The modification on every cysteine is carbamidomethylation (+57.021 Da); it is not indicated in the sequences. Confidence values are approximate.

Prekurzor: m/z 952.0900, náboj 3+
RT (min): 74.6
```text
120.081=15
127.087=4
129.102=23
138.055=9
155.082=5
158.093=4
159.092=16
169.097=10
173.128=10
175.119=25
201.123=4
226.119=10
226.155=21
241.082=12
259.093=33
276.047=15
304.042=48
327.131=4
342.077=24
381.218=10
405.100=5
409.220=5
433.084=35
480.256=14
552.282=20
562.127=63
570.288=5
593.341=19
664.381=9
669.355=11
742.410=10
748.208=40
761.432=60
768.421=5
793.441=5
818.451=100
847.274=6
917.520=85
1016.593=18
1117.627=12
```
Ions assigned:
y1: 175.119
y3: 409.220
y4: 480.256
y5: 593.341
y6: 664.381
y7: 761.432
y7++: 381.218
y8: 818.451
y9: 917.520
y10: 1016.593
y11: 1117.627
y15++: 793.441
y1-NH3: 158.093
internal-GP-CO: 127.087
internal-GP: 155.082
internal-PA: 169.097
internal-TV-CO: 173.128
internal-TV: 201.123
internal-GPA: 226.119
internal-PK: 226.155
internal-EE-H2O: 241.082
internal-EE: 259.093
internal-PKDQT: 570.288
internal-PKDQTV: 669.355
Imm-W: 159.092
Interpretation: CCEEWVCDEPKDQTVVGPALAAYR selected as M+1 - high
Share of listed intensity explained: 61%; Backbone bonds with an ion: 11 of 23; Order not shown by the fragments: C1-E9, P10-Q13, A22-Y23

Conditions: The sample analysed here came from Homo sapiens. The sample: strain: HUVEC (primary human umbilical vein endothelial cells); material: cell culture supernatant (secretome); treatment: interleukin-1 beta; method: shotgun LC-MS/MS, Q Exactive. Digest: trypsin. The fragmentation method was HCD.